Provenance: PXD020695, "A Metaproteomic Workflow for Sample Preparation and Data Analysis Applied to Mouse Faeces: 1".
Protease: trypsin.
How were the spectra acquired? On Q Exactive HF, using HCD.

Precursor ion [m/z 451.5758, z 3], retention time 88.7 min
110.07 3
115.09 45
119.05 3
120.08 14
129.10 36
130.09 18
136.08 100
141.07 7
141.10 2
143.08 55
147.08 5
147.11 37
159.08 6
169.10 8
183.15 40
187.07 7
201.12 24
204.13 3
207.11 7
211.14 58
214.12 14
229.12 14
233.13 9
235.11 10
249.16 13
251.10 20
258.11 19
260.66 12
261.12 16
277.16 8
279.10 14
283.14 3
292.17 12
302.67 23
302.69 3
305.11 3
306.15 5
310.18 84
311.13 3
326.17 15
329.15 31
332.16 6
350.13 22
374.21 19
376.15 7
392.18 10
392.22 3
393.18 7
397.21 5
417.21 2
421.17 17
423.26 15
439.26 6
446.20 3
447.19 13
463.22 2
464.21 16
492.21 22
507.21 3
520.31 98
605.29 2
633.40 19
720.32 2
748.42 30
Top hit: AAAN(deam)YLDLPLYK (confidence 99%)
Elemental formula: C64H97N13O19
Monoisotopic mass: 1351.7024 Da
Precursor mass error: +2.4 ppm
Explained intensity: 86%
Observed mass: 1351.706 Da
Residues whose order the peaks leave open: none
Marked peaks: 136.08 immonium Y | 520.31 y4 | 310.18 y2 | 211.14 LP internal | 143.08 b2 | 115.09 a2 | 183.15 LP-28 internal | 147.11 y1 | 129.10 y1-18 | 329.15 b4 | 748.42 y6 | 201.12 LD-28 internal | 350.13 AN(deam)Y internal | 492.21 b5 | 251.10 N(deam)Y-28 internal | 374.21 PLY internal | 633.40 y5 | 258.11 AAN(deam) internal | 130.09 y1-17 | 421.17 AAN(deam)Y internal | 464.21 a5 | 423.26 y3 | 326.17 DLP internal | 279.10 N(deam)Y internal | 214.12 b3 | 229.12 LD internal | 249.16 YL-28 internal | 292.17 y2-18 | 260.66 y4^2 | 392.18 N(deam)YL internal | 277.16 YL internal | 187.07 AN(deam) internal | 439.26 LDLP internal | 159.08 AN(deam)-28 internal | 147.08 y2-17^2 | 507.21 N(deam)YLD internal | 311.13 b4-18 | 720.32 b7 | 463.22 AN(deam)YL internal | 605.29 b6